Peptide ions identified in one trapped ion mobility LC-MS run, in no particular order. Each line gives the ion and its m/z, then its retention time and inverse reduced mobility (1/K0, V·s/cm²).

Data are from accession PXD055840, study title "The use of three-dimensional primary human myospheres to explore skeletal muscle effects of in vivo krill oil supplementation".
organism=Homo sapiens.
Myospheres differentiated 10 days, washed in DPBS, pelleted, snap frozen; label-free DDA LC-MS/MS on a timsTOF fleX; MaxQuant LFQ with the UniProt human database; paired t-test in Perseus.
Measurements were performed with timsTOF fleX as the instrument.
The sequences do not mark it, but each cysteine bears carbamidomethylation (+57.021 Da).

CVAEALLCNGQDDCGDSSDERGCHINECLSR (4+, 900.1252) RT 23.1 min; 1/K0 = 1.007
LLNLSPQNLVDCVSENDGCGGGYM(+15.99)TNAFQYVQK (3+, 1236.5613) RT 38.6 min; 1/K0 = 1.141
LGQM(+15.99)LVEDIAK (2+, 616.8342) RT 13.1 min; 1/K0 = 0.934
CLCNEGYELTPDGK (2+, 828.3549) RT 21.0 min; 1/K0 = 1.004
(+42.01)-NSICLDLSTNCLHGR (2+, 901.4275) RT 25.3 min; 1/K0 = 1.131
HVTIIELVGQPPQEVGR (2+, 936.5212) RT 30.1 min; 1/K0 = 1.107
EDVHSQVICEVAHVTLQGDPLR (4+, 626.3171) RT 33.3 min; 1/K0 = 0.867
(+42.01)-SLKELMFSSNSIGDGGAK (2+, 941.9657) RT 31.3 min; 1/K0 = 1.116
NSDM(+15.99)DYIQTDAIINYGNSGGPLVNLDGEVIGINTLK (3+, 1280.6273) RT 41.8 min; 1/K0 = 1.162
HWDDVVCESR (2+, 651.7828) RT 16.2 min; 1/K0 = 0.900
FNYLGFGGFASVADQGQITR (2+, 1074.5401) RT 38.2 min; 1/K0 = 1.189
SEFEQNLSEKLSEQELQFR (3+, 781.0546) RT 31.8 min; 1/K0 = 0.983
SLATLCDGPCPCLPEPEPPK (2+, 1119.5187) RT 30.1 min; 1/K0 = 1.184
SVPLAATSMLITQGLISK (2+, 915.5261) RT 40.5 min; 1/K0 = 1.193
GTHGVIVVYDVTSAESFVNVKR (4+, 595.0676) RT 31.4 min; 1/K0 = 0.874
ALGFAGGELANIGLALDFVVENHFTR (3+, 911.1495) RT 42.1 min; 1/K0 = 1.125
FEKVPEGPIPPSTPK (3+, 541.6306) RT 19.2 min; 1/K0 = 0.913
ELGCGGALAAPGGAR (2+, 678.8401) RT 17.8 min; 1/K0 = 0.927
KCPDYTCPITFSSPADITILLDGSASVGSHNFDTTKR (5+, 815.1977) RT 37.0 min; 1/K0 = 1.009
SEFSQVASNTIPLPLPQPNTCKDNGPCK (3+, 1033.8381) RT 32.5 min; 1/K0 = 1.051
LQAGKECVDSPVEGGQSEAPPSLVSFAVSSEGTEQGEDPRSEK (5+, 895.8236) RT 22.5 min; 1/K0 = 1.005
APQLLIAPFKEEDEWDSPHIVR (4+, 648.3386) RT 33.2 min; 1/K0 = 0.874
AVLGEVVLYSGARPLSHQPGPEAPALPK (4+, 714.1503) RT 30.7 min; 1/K0 = 1.027
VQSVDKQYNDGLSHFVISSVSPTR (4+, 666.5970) RT 28.7 min; 1/K0 = 0.917
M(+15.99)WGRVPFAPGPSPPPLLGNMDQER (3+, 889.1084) RT 36.2 min; 1/K0 = 1.083
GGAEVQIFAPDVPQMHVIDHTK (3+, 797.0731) RT 30.5 min; 1/K0 = 0.936
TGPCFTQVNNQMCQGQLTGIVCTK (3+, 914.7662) RT 27.7 min; 1/K0 = 0.978
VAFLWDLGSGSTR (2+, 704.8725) RT 36.7 min; 1/K0 = 0.951
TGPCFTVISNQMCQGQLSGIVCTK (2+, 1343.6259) RT 34.2 min; 1/K0 = 1.267
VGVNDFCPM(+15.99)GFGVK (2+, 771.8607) RT 30.1 min; 1/K0 = 0.995
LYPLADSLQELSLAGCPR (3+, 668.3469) RT 39.2 min; 1/K0 = 0.908
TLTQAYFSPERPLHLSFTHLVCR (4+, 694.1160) RT 31.5 min; 1/K0 = 0.927
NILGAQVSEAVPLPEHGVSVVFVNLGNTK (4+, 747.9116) RT 38.0 min; 1/K0 = 0.989
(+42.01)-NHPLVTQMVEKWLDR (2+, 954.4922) RT 29.7 min; 1/K0 = 1.203
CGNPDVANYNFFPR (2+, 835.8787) RT 30.7 min; 1/K0 = 1.029
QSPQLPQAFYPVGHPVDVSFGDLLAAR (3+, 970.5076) RT 39.9 min; 1/K0 = 1.030
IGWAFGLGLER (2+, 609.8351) RT 37.8 min; 1/K0 = 0.897
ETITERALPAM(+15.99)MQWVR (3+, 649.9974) RT 29.6 min; 1/K0 = 0.879
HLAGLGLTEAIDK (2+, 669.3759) RT 24.5 min; 1/K0 = 0.960
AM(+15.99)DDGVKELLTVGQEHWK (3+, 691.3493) RT 31.1 min; 1/K0 = 0.942
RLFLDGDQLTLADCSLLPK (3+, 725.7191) RT 36.5 min; 1/K0 = 0.975
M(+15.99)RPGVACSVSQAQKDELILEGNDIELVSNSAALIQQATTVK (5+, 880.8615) RT 40.6 min; 1/K0 = 1.085
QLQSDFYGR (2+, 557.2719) RT 17.9 min; 1/K0 = 0.881
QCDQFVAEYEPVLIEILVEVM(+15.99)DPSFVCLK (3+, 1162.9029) RT 42.2 min; 1/K0 = 1.216
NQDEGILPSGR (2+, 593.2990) RT 16.7 min; 1/K0 = 0.862
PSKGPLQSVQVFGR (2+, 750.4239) RT 24.1 min; 1/K0 = 0.999
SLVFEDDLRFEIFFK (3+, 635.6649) RT 41.6 min; 1/K0 = 0.861
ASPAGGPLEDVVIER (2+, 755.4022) RT 29.2 min; 1/K0 = 0.990
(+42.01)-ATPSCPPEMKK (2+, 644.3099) RT 17.2 min; 1/K0 = 0.910
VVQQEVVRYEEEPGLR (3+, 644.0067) RT 20.6 min; 1/K0 = 0.883
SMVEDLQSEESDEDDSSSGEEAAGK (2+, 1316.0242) RT 19.1 min; 1/K0 = 1.224
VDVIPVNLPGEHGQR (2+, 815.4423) RT 26.5 min; 1/K0 = 1.039
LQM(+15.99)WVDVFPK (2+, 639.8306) RT 33.5 min; 1/K0 = 0.914
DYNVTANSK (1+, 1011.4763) RT 9.2 min; 1/K0 = 1.274
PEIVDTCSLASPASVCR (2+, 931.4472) RT 25.8 min; 1/K0 = 1.081
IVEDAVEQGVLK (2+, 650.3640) RT 22.6 min; 1/K0 = 0.925
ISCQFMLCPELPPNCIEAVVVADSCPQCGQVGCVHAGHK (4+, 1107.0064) RT 36.6 min; 1/K0 = 1.121
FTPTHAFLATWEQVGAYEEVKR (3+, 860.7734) RT 34.1 min; 1/K0 = 1.063
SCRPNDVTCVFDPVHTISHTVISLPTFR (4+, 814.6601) RT 35.8 min; 1/K0 = 0.985
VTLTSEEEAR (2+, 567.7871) RT 12.2 min; 1/K0 = 0.885
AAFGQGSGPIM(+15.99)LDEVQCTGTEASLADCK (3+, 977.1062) RT 31.2 min; 1/K0 = 1.102
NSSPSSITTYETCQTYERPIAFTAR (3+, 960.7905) RT 27.1 min; 1/K0 = 1.033